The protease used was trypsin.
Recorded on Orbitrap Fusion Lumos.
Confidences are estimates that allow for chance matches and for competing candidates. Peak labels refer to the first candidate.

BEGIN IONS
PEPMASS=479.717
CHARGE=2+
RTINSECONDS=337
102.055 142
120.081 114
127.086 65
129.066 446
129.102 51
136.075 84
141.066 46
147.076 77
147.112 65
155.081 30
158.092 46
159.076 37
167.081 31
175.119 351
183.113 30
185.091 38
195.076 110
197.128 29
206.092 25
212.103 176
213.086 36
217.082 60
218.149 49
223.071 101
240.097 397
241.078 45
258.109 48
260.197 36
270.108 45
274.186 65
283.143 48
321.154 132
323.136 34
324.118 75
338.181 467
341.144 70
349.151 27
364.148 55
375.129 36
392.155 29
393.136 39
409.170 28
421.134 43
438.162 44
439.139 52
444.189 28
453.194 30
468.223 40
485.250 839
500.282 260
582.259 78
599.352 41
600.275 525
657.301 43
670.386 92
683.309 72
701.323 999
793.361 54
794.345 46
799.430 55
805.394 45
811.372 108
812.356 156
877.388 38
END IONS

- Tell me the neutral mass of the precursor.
  Subtract 1.00728 from the m/z and multiply the result by 2: 957.419 Da.

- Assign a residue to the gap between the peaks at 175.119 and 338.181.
  The gap is 163.062, which matches tyrosine (Y), residue mass 163.063.

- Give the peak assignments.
  - a1, 102.06
- imm(F), 120.08
- imm(Y), 136.08
- y1-NH3, 158.09
- y1, 175.12
- int TD, 217.08
- b2-H2O, 240.10
- b2, 258.11
- y2-NH3, 321.15
- y2, 338.18
- b3-H2O, 341.14
- int TDF, 364.15
- y3-NH3, 468.22
- y3, 485.25
- y4, 600.28
- y5-H2O, 683.31
- y5, 701.32
- y6-H2O, 811.37
- y6-NH3, 812.36

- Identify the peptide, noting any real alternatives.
  - EQTDFYR [secure]

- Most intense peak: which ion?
  The peak at m/z 701.323 comes from y5, that is, the last 5 residues (TDFYR), charge 1+.

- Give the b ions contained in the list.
  b2.